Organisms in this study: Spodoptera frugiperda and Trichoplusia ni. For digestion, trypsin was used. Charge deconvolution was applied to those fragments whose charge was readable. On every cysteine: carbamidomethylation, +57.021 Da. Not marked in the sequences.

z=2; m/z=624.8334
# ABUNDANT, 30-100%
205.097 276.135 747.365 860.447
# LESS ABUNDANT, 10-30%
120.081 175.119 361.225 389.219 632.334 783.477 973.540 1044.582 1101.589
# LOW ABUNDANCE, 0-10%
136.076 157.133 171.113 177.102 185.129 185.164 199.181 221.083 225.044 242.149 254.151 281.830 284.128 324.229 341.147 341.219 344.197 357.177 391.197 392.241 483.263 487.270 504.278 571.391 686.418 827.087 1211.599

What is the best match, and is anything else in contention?
FGAILDQLTDR, 99%

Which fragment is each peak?
120.081 -> immonium F, 157.133 -> internal AI-CO, 175.119 -> y1, 177.102 -> a2, 185.129 -> internal AI, 205.097 -> b2, 242.149 -> internal QL, 276.135 -> b3, 357.177 -> internal LDQ, 361.225 -> a4, 389.219 -> b4, 391.197 -> y3, 487.270 -> y8²⁺, 504.278 -> y4, 632.334 -> y5, 747.365 -> y6, 860.447 -> y7, 973.540 -> y8, 1101.589 -> y10